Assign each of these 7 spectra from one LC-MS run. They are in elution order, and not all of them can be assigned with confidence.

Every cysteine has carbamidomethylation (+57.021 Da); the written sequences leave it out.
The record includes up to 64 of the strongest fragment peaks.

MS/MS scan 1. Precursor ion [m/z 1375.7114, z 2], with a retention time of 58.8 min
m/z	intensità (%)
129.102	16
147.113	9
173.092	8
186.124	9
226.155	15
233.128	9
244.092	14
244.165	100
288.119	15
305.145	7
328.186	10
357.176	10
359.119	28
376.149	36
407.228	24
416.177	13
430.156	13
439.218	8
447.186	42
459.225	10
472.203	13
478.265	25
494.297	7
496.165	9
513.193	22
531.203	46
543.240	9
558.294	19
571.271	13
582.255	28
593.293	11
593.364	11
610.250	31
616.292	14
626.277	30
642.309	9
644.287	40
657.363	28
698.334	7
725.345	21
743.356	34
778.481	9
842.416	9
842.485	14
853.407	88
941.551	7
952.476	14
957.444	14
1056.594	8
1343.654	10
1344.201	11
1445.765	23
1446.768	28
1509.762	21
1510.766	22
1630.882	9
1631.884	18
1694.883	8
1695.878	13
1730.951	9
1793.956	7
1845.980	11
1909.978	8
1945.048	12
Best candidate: TADQDLVVDVGKPLTM[Oxidation]VVPYDAYPK
Probability: 0.99
Mass error: +7.2 ppm; Protein: Titin (TTN, Q8WZ42); Protein positions: 13931-13955; Measured neutral mass: 2749.408 Da
Marked peaks:
| m/z | ion |
|---|---|
| 129.102 | y(1)-H2O |
| 147.113 | y(1) |
| 173.092 | b(2) |
| 186.124 | int. GK |
| 226.155 | y(2)-H2O |
| 244.092 | int. DQ |
| 244.165 | y(2) |
| 288.119 | b(3) |
| 328.186 | int. DLV |
| 357.176 | int. QDL |
| 359.119 | int. DQD |
| 376.149 | int. PYD |
| 407.228 | y(3) |
| 416.177 | b(4) |
| 430.156 | int. ADQD |
| 447.186 | int. PYDA |
| 459.225 | int. PLTM[Oxidation] |
| 472.203 | int. DQDL |
| 478.265 | y(4) |
| 513.193 | b(5)-H2O |
| 531.203 | b(5) |
| 558.294 | int. PLTM[Oxidation]V |
| 593.293 | y(5) |
| 610.250 | int. PYDAY |
| 616.292 | a(6) |
| 626.277 | b(6)-H2O |
| 644.287 | b(6) |
| 657.363 | int. PLTM[Oxidation]VV |
| 725.345 | b(7)-H2O |
| 743.356 | b(7) |
| 842.416 | b(8) |
| 853.407 | y(7) |
| 952.476 | y(8) |
| 957.444 | b(9) |
| 1445.765 | y(13)-CH4SO |
| 1446.768 | y(13)-CH4SO isotope |
| 1509.762 | y(13) |
| 1510.766 | y(13) isotope |
| 1630.882 | y(15)-CH4SO |
| 1631.884 | y(15)-CH4SO isotope |
| 1694.883 | y(15) |
| 1695.878 | y(15) isotope |
| 1793.956 | y(16) |

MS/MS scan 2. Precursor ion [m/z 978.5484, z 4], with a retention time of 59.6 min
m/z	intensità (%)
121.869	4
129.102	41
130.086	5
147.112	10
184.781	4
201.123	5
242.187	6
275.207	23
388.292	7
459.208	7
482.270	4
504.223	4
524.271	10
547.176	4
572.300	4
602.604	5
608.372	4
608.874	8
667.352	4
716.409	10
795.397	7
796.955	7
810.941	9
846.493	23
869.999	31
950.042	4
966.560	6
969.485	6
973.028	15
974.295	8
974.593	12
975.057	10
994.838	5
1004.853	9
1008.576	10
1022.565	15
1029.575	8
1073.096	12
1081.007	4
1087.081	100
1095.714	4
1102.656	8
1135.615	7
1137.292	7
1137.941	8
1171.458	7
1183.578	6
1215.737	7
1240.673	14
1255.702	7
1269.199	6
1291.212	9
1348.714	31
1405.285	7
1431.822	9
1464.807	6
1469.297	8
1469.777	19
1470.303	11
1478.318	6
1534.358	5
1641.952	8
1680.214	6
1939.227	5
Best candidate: DLPRPSEVNETILRPLNVEPPLTDLQKSEELIKK
Probability: 0.90
Mass error: +5.9 ppm; Protein: Cell division cycle 5-like protein (CDC5L, Q99459); Protein positions: 544-577; Measured neutral mass: 3910.164 Da
Marked peaks:
| m/z | ion |
|---|---|
| 129.102 | y(1)-H2O |
| 130.086 | y(1)-NH3 |
| 147.112 | y(1) |
| 201.123 | a(2) |
| 242.187 | int. IK |
| 275.207 | y(2) |
| 388.292 | y(3) |
| 459.208 | int. SEEL |
| 482.270 | b(4) |
| 524.271 | int. PPLTD |
| 608.372 | y(10)^2 |
| 667.352 | b(12)-H2O^2 |
| 716.409 | y(12)^2 |
| 795.397 | b(7) |
| 810.941 | b(14)^2 |
| 846.493 | y(7) |
| 869.999 | y(15)^2 |
| 973.028 | b(17)^2 |
| 974.295 | prec-NH3^4 |
| 974.593 | y(8) |
| 975.057 | y(17)-H2O^2 |
| 1022.565 | b(18)^2 |
| 1087.081 | b(19)^2 |
| 1102.656 | y(9) |
| 1135.615 | b(20)^2 |
| 1215.737 | y(10) |
| 1240.673 | b(22)^2 |
| 1255.702 | b(33)^3 |
| 1291.212 | b(23)^2 |
| 1348.714 | b(24)^2 |
| 1405.285 | b(25)^2 |
| 1431.822 | y(12) |
| 1469.297 | b(26)^2 |
| 1641.952 | y(14) |

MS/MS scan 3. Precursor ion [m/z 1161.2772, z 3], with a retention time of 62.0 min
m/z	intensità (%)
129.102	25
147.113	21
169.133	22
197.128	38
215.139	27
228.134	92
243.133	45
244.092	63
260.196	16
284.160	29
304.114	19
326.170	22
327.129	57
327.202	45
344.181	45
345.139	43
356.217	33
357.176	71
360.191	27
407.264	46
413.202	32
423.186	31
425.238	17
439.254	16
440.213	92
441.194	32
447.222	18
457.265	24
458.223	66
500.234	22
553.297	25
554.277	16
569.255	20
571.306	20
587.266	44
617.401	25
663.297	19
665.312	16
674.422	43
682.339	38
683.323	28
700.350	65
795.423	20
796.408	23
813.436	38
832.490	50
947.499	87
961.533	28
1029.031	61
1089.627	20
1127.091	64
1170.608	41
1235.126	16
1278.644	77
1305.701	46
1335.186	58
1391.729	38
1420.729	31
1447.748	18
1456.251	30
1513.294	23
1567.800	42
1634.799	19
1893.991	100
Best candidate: INETLELLSESPVYPTKFDSEKEGTGPIFIK
Probability: 0.99
Mass error: +5.2 ppm; Protein: Titin (TTN, Q8WZ42); Protein positions: 3477-3507; Measured neutral mass: 3480.810 Da
Marked peaks:
| m/z | ion |
|---|---|
| 129.102 | y(1)-H2O |
| 147.113 | y(1) |
| 169.133 | int. PV-CO |
| 197.128 | int. PV |
| 215.139 | int. TL |
| 228.134 | b(2) |
| 243.133 | int. LE |
| 244.092 | int. NE |
| 260.196 | y(2) |
| 284.160 | int. SPV |
| 304.114 | int. SES |
| 326.170 | int. ETL-H2O |
| 327.129 | int. NET-H2O |
| 327.202 | int. PTK |
| 344.181 | int. ETL |
| 345.139 | int. NET |
| 356.217 | int. LEL |
| 357.176 | b(3) |
| 360.191 | int. PVY |
| 407.264 | y(3) |
| 413.202 | int. ESPV |
| 440.213 | b(4)-H2O |
| 441.194 | b(4)-NH3 |
| 447.222 | int. SPVY |
| 457.265 | int. TLEL |
| 458.223 | b(4) |
| 553.297 | b(5)-H2O |
| 554.277 | b(5)-NH3 |
| 571.306 | b(5) |
| 617.401 | y(5) |
| 674.422 | y(6) |
| 682.339 | b(6)-H2O |
| 683.323 | b(6)-NH3 |
| 700.350 | b(6) |
| 795.423 | b(7)-H2O |
| 796.408 | b(7)-NH3 |
| 813.436 | b(7) |
| 832.490 | y(8) |
| 947.499 | y(17)^2 |
| 961.533 | y(9) |
| 1029.031 | y(18)^2 |
| 1089.627 | y(10) |
| 1127.091 | y(20)^2 |
| 1170.608 | y(21)^2 |
| 1235.126 | y(22)^2 |
| 1278.644 | y(23)^2 |
| 1305.701 | y(12) |
| 1335.186 | y(24)^2 |
| 1391.729 | y(25)^2 |
| 1420.729 | y(13) |
| 1447.748 | y(26)-NH3^2 |
| 1456.251 | y(26)^2 |
| 1567.800 | y(14) |
| 1893.991 | y(17) |

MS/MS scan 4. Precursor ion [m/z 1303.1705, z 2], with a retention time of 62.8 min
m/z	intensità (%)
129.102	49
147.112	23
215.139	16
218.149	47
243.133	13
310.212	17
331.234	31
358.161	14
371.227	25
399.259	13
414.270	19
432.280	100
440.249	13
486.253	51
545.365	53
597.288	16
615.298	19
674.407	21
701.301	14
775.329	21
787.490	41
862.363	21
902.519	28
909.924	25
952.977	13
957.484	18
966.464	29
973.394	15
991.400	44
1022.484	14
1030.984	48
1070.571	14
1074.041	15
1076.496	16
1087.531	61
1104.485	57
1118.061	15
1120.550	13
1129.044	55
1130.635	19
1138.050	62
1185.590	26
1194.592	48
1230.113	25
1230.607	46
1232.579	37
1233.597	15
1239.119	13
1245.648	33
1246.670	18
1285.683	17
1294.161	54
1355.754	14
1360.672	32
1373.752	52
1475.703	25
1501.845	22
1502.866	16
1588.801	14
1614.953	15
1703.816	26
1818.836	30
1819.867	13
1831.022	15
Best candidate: KLEDECSELKKDIDDLELTLAK
Probability: 0.99
Mass error: +2.3 ppm; Measured neutral mass: 2604.326 Da
Marked peaks:
| m/z | ion |
|---|---|
| 129.102 | y(1)-H2O |
| 147.112 | y(1) |
| 215.139 | int. LT |
| 218.149 | y(2) |
| 243.133 | int. LE |
| 331.234 | y(3) |
| 358.161 | int. LED |
| 371.227 | b(3) |
| 399.259 | int. LTLA |
| 414.270 | y(4)-H2O |
| 432.280 | y(4) |
| 486.253 | b(4) |
| 545.365 | y(5) |
| 597.288 | b(5)-H2O |
| 615.298 | b(5) |
| 674.407 | y(6) |
| 775.329 | b(6) |
| 787.490 | y(7) |
| 862.363 | b(7) |
| 902.519 | y(8) |
| 909.924 | b(15)^2 |
| 966.464 | b(16)^2 |
| 973.394 | b(8)-H2O |
| 991.400 | b(8) |
| 1022.484 | b(17)-NH3^2 |
| 1030.984 | b(17)^2 |
| 1076.496 | a(9) |
| 1087.531 | b(18)^2 |
| 1104.485 | b(9) |
| 1118.061 | y(19)^2 |
| 1129.044 | b(19)-H2O^2 |
| 1130.635 | y(10) |
| 1138.050 | b(19)^2 |
| 1185.590 | b(20)-H2O^2 |
| 1194.592 | b(20)^2 |
| 1230.113 | b(21)^2 |
| 1230.607 | y(21)-NH3^2 |
| 1232.579 | b(10) |
| 1239.119 | y(21)^2 |
| 1245.648 | y(11) |
| 1294.161 | prec-H2O^2 |
| 1355.754 | y(12)-H2O |
| 1360.672 | b(11) |
| 1373.752 | y(12) |
| 1475.703 | b(12) |
| 1501.845 | y(13) |
| 1588.801 | b(13) |
| 1703.816 | b(14) |
| 1818.836 | b(15) |
| 1831.022 | y(16) |

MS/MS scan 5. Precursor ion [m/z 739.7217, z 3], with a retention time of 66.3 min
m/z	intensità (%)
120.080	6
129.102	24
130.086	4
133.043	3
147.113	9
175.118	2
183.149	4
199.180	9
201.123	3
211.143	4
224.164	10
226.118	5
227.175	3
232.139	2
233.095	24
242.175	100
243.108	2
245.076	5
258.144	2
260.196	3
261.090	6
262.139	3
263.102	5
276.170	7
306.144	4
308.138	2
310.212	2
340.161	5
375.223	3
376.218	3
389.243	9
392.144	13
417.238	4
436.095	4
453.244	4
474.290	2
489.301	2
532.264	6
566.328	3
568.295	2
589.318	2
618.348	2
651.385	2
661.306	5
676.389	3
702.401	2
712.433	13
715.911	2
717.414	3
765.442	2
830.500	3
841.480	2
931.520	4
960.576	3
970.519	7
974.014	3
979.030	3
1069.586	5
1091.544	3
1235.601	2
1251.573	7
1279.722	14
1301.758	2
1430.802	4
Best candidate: CVANNQVETLEKLVELTQK selected as M+1
Probability: 0.25
Other candidates: CVANN[Deamidated]QVETLEKLVELTQK 0.25; CVAN[Deamidated]NQVETLEKLVELTQK 0.20; CVANNQ[Deamidated]VETLEKLVELTQK 0.15
Protein: Leucine-rich PPR motif-containing protein, mitochondrial (LRPPRC, P42704); Protein positions: 930-948; Measured neutral mass: 2216.143 Da (M+1 peak)
Marked peaks under the best match:
| m/z | ion |
|---|---|
| 129.102 | y(1)-H2O |
| 130.086 | y(1)-NH3 |
| 133.043 | a(1) |
| 147.113 | y(1) |
| 258.144 | y(2)-NH3 |
| 376.218 | y(3) |
| 489.301 | y(4) |
| 618.348 | y(5) |
| 651.385 | y(11)^2 |
| 715.911 | y(12)^2 |
| 717.414 | y(6) |
| 765.442 | y(13)^2 |
| 830.500 | y(7) |
| 970.519 | y(17)-NH3^2 |
| 979.030 | y(17)^2 |
| 1301.758 | y(11) |
| 1430.802 | y(12) |

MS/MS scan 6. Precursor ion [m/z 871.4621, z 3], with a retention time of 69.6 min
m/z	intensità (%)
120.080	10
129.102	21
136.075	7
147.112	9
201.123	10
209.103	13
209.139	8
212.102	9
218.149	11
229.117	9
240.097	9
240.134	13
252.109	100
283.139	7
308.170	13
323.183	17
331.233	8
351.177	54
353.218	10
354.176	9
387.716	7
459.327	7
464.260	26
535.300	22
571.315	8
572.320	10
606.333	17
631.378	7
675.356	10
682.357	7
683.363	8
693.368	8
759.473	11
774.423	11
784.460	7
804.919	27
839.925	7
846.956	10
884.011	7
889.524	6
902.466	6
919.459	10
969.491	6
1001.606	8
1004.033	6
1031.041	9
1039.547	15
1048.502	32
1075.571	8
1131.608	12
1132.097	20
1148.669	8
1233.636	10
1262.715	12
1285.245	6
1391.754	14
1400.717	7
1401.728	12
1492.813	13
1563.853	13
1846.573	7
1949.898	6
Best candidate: [Carbamyl]-AHVLAASVEQATENFLEKGDKIAK
Probability: 0.99
Mass error: +1.5 ppm; Protein: Catenin alpha-1 (CTNNA1, P35221); Protein positions: 58-81; Measured neutral mass: 2611.364 Da
Marked peaks:
| m/z | ion |
|---|---|
| 120.080 | F immonium |
| 129.102 | y(1)-H2O |
| 147.112 | y(1) |
| 201.123 | y(2)-NH3 |
| 218.149 | y(2) |
| 229.117 | int. VE |
| 252.109 | b(2) |
| 323.183 | a(3) |
| 331.233 | y(3) |
| 351.177 | b(3) |
| 387.716 | b(8)-H2O^2 |
| 459.327 | y(4) |
| 464.260 | b(4) |
| 535.300 | b(5) |
| 606.333 | b(6) |
| 631.378 | y(6) |
| 675.356 | b(7)-H2O |
| 693.368 | b(7) |
| 759.473 | y(7) |
| 774.423 | b(8)-H2O |
| 902.466 | y(16)-NH3^2 |
| 1001.606 | y(9) |
| 1004.033 | y(18)^2 |
| 1031.041 | y(19)-NH3^2 |
| 1039.547 | y(19)^2 |
| 1131.608 | y(21)^2 |
| 1148.669 | y(10) |
| 1233.636 | b(23)^2 |
| 1262.715 | y(11) |
| 1391.754 | y(12) |
| 1492.813 | y(13) |
| 1563.853 | y(14) |

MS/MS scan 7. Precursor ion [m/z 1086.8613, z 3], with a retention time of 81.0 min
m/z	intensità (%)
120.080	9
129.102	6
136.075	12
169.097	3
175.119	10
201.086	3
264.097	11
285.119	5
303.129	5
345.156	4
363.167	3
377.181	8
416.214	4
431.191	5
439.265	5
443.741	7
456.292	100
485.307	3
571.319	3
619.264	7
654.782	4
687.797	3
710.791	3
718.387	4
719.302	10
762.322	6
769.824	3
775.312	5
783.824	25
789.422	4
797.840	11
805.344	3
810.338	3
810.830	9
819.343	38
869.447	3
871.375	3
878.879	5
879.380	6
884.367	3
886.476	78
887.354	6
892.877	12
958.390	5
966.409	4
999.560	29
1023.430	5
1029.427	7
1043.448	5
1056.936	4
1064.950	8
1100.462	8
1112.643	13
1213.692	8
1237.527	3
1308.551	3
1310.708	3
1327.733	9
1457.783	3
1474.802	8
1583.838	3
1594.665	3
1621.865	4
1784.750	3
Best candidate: [Carbamyl]-GYLEDEHAAAHAEEAFFNTILPAFDPALR
Probability: 0.99
Mass error: +6.2 ppm; Protein: C->U-editing enzyme APOBEC-2 (APOBEC2, Q9Y235); Protein positions: 88-116; Measured neutral mass: 3257.562 Da
Marked peaks:
| m/z | ion |
|---|---|
| 120.080 | F immonium |
| 136.075 | Y immonium |
| 169.097 | int. PA |
| 175.119 | y(1) |
| 201.086 | int. AE |
| 264.097 | b(2) |
| 345.156 | int. FNT-H2O |
| 363.167 | int. FNT |
| 377.181 | b(3) |
| 431.191 | int. PAFD |
| 439.265 | y(4)-NH3 |
| 443.741 | y(8)^2 |
| 456.292 | y(4) |
| 571.319 | y(5) |
| 619.264 | b(11)^2 |
| 654.782 | b(12)^2 |
| 718.387 | y(6) |
| 719.302 | b(13)^2 |
| 783.824 | b(14)^2 |
| 789.422 | y(7) |
| 810.338 | b(15)-H2O^2 |
| 819.343 | b(15)^2 |
| 869.447 | y(8)-NH3 |
| 886.476 | y(8) |
| 887.354 | b(7) |
| 892.877 | b(16)^2 |
| 958.390 | b(8) |
| 966.409 | b(17)^2 |
| 999.560 | y(9) |
| 1023.430 | b(18)^2 |
| 1029.427 | b(9) |
| 1064.950 | b(19)-H2O^2 |
| 1100.462 | b(10) |
| 1112.643 | y(10) |
| 1213.692 | y(11) |
| 1237.527 | b(11) |
| 1308.551 | b(12) |
| 1310.708 | y(12)-NH3 |
| 1327.733 | y(12) |
| 1457.783 | y(13)-NH3 |
| 1474.802 | y(13) |
| 1621.865 | y(14) |
| 1784.750 | b(16) |

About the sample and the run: This one is from Homo sapiens. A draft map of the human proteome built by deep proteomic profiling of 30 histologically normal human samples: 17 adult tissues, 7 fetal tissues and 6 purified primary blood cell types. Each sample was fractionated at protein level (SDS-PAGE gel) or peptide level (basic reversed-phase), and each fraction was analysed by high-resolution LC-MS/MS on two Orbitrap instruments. Recorded for this sample: clinical group: histologically normal; time: fetal; material: heart; extract: basic reversed-phase peptide fractionation; method: basic reversed-phase fractionation, LTQ Orbitrap Elite; fraction: 27. The enzyme used for digestion was trypsin. Ion dissociation was performed by HCD.